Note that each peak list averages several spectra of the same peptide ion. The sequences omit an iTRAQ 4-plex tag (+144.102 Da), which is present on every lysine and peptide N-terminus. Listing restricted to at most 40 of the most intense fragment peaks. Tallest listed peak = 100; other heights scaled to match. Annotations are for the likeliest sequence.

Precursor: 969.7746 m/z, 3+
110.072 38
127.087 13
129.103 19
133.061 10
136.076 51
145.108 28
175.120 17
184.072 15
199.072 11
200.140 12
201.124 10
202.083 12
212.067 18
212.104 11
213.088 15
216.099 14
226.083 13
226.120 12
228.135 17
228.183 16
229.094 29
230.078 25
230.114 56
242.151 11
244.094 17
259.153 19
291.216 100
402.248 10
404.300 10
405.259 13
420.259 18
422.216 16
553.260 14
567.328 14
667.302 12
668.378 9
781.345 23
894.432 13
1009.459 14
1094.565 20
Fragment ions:
291.216  y(1)
420.259  y(2)
567.328  y(3)
668.378  y(4)
1094.565  y(8)
259.153  b(1)
422.216  b(2)
553.260  b(3)
667.302  b(4)
781.345  b(5)
894.432  b(6)
1009.459  b(7)
402.248  y(2)-H2O
200.140  internal-NL-CO
202.083  internal-DN-CO
216.099  internal-TN
228.135  internal-NL
229.094  internal-NN
230.078  internal-DN
136.076  immonium Y
145.108  intact tag
Interpretation: NYMNNLDNANNFDEPTNNTFEK [99%]
Modified residues: only the fixed ones
Molecular formula: C118[13C]6H183N33[15N]2O44S
Bond coverage: 12 of 21
Order not shown by the fragments: N8-E14, P15-N18

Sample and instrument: The analysed material came from Plasmodium falciparum. Acquired with HCD fragmentation.